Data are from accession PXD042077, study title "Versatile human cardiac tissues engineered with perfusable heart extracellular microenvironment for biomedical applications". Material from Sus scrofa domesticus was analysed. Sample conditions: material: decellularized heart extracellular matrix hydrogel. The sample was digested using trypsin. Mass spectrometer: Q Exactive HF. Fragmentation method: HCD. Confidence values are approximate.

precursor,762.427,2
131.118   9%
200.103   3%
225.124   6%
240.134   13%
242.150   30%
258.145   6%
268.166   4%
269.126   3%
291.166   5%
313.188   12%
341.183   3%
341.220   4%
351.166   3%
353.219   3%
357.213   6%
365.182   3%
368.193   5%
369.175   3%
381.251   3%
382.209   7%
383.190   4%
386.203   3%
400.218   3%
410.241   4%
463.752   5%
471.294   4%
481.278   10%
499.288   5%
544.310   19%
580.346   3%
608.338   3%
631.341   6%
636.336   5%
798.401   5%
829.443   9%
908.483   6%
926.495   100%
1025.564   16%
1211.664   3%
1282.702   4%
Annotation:
m/z 291.166: y3 +SGK
m/z 544.310: y6 +PGV
m/z 631.341: y7 +S
m/z 829.443: y9 +PT
m/z 926.495: y10 +P
m/z 463.752: y10^2
m/z 1025.564: y11 +V
m/z 1211.664: y13 +SV
m/z 1282.702: y14 +A
m/z 242.150: b2 +LQ
m/z 313.188: b3 +A
m/z 400.218: b4 +S
m/z 499.288: b5 +V
m/z 908.483: y10-H2O
m/z 225.124: b2-NH3
m/z 382.209: b4-H2O
m/z 383.190: b4-NH3
m/z 481.278: b5-H2O
m/z 580.346: b6-H2O
m/z 471.294: a5
m/z 200.103: int. QA
m/z 240.134: int. ASV-H2O
m/z 258.145: int. ASV
m/z 341.183: int. SPGV
m/z 357.213: int. ASVV
m/z 386.203: int. QASV
Proposed peptide: LQASVVPPTSPGVSGK (confident)
Molecular formula: C67H114N18O22
Bonds covered: 9 of 15
Residues the ladder does not order: L1-Q2, P8-T9, P11-V13, S14-K16